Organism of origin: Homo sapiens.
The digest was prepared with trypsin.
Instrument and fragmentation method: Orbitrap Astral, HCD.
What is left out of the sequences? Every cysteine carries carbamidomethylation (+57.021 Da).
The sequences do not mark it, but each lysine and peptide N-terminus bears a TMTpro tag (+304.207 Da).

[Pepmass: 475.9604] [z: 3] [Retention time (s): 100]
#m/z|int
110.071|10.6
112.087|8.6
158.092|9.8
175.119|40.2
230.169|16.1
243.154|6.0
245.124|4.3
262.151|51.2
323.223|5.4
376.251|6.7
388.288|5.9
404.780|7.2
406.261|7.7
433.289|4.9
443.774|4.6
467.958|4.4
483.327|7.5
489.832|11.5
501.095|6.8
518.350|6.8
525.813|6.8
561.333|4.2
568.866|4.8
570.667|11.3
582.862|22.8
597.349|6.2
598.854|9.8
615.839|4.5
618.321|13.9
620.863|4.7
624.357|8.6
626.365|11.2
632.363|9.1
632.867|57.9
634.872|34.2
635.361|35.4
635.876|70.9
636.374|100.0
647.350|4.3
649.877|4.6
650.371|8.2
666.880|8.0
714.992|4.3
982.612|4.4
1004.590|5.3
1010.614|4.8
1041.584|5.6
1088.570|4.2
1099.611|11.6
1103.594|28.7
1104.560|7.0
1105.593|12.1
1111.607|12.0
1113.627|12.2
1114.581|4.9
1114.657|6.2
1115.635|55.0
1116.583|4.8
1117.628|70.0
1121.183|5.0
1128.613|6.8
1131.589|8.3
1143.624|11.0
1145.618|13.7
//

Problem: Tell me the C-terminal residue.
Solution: The residue is arginine (R).

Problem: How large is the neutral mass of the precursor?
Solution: Applying (m/z − 1.00728) × 3 yields 1424.859 Da.

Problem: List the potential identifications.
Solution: AKGLGESR
Estimated confidence: 0.99

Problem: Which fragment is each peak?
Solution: 262.151: y2, 175.119: y1, 582.862: b6^2, 618.321: y6, 489.832: b4^2, 158.092: y1-NH3, 112.087: imm. R-NH3, 404.780: b2^2, 518.350: b5^2, 525.813: y7^2, 376.251: b1, 433.289: b3^2, 245.124: y2-NH3

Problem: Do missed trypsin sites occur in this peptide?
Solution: Missed sites: 1, after K2.